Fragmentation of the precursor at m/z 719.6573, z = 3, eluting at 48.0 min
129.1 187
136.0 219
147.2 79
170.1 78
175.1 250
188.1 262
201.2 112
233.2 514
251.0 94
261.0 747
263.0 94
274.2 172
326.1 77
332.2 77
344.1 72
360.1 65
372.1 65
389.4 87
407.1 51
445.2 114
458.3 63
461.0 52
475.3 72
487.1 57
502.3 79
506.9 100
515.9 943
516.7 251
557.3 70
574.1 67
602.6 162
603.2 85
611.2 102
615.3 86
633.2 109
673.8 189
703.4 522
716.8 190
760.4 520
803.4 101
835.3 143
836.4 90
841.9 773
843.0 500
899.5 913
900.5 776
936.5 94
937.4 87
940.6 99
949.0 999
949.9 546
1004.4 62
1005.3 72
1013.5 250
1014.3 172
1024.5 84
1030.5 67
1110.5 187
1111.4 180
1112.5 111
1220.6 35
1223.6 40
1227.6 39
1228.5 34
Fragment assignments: y1 (175.1); y3 (407.1); y5 (633.2); y8 (1030.5); y8++ (515.9); y11++ (673.8); y12++ (716.8); y13++ (760.4); y14++ (841.9); y15++ (899.5); y16++ (949.0); b2 (261.0); b3 (360.1); b4 (475.3); b9++ (506.9); y5-H2O (615.3); y17-H2O++ (1004.4); a2 (233.2); a3 (332.2); y17++ or y8-NH3 (1013.5); imm(Y) (136.0)
Rank 1: MEVDYSSTVDQRLPECER
Posterior probability: 99%
Chemical formula: C88H141N25O34S2 | Theoretical neutral mass: 2155.9514 Da | Error: -0.6 ppm | Bonds covered: 11 of 17 | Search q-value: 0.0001 | Observed mass: 2155.950 Da | Order taken from the database: M1-E2, T8-V9, Q11-L13, P14-E15, C16-E17

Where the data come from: The biological material was derived from Xenopus laevis. Sample details: material: egg extract; extract: biotinylated H3.3 N-terminal tail peptide pull-down, streptavidin beads. Proteins were proteolysed with trypsin. The fragmentation method was HCD, and the measurements were made on Orbitrap Fusion. Low-resolution MS/MS; allow 0.5 m/z on fragment masses.